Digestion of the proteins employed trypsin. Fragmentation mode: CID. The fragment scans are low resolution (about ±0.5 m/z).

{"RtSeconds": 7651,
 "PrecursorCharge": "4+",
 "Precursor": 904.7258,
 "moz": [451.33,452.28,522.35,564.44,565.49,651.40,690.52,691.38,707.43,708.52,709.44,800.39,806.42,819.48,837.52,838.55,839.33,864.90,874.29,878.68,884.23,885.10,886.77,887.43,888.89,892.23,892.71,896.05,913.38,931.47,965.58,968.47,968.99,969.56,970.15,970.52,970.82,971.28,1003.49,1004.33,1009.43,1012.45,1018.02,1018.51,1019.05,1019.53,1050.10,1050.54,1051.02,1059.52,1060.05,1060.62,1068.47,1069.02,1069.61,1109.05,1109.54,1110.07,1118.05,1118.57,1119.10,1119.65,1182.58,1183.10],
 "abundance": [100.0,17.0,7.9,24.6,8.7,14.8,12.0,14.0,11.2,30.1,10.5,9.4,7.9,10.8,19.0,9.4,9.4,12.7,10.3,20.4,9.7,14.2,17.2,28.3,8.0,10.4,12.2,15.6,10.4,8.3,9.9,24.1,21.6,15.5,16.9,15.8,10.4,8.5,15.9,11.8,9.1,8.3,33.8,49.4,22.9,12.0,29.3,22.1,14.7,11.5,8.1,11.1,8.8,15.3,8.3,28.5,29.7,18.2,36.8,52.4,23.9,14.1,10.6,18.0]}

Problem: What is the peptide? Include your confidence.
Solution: M(+15.99)LLADQGQSWK(+304.21)EEVVTVETWQEGSLK(+304.21), 0.90 / MLLADQGQSW(+15.99)K(+304.21)EEVVTVETWQEGSLK(+304.21), 0.10
The doubt is over which residue is modified.

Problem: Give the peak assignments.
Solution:
  451.33 y1
  452.28 y1 M+1
  564.44 y2
  565.49 y2 M+1
  651.40 y3
  690.52 y4-H2O
  691.38 y9^2+ or y4-NH3
  708.52 y4
  709.44 y4 M+1
  819.48 y5-H2O
  837.52 y5
  838.55 y5 M+1
  965.58 y6
  968.47 b14^2+
  1018.51 b15^2+
  1118.57 b17^2+
  1182.58 b18^2+

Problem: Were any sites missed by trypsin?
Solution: The chain stayed uncut after K11, which makes 1.

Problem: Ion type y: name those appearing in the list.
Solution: y1, y2, y3, y4, y5 and y6.

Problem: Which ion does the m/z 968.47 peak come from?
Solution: m/z 968.47: b14^2+, the first 14 residues (MLLADQGQSWKEEV), charge 2+.

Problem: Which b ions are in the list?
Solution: b14, b15, b17 and b18.